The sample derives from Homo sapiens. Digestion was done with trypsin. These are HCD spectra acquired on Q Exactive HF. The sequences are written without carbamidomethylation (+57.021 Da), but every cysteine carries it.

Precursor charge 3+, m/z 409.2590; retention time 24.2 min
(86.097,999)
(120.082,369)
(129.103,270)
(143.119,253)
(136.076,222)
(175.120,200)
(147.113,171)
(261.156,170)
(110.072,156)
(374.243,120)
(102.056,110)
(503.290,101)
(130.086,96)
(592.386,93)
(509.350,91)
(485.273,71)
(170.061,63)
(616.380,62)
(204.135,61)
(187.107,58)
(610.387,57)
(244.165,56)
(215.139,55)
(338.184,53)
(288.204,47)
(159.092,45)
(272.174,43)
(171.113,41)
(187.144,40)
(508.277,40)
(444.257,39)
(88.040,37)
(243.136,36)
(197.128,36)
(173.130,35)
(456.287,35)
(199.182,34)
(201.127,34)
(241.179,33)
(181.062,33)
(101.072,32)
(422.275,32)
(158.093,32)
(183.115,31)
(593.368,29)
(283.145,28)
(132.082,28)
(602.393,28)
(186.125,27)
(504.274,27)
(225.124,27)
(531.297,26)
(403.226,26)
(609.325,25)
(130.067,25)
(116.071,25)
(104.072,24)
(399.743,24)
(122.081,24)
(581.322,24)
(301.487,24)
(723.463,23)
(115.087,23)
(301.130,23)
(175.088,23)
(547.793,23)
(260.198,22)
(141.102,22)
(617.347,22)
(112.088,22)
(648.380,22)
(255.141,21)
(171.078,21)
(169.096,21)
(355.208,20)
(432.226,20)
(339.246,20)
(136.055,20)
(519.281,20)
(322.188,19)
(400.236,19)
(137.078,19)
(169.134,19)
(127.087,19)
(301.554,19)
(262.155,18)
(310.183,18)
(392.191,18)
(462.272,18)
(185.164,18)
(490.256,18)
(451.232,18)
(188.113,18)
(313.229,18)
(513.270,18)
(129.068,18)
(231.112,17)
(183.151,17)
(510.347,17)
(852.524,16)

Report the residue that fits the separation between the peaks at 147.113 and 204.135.
Subtraction gives 57.022, which matches the residue mass of glycine (G) (57.021).

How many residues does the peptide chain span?
The peptide has 12 residues.

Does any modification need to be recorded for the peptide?
Yes, specifically methylation on K3.

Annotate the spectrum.
- 147.113: y1 +K
- 204.135: y2 +G
- 261.156: y3 +G
- 374.243: y4 +L
- 503.290: y5 +E
- 616.380: y6 +L
- 171.113: b2 +GI
- 313.229: b3 +K(me)
- 509.350: b5 +PV
- 610.387: b6 +T
- 723.463: b7 +L
- 852.524: b8 +E
- 129.103: y1-18
- 130.086: y1-17
- 186.125: y2-18
- 187.107: y2-17
- 485.273: y5-18
- 243.136: y5-18^2
- 399.743: y8-18^2
- 400.236: y8-17^2
- 197.128: b4-17^2
- 592.386: b6-18
- 593.368: b6-17
- 143.119: a2
- 173.130: int VT-28
- 183.115: int VT-18
- 187.144: int TL-28
- 201.127: int VT
- 215.139: int TL
- 86.097: imm. L/I
- 102.056: imm. E

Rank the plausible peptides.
{"GIK(me)PVTLELGGK": 0.85}

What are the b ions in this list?
b2, b3, b5, b6, b7 and b8.

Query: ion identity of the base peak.
What appears at m/z 86.097 is imm. L/I, namely the immonium ion of leucine or isoleucine.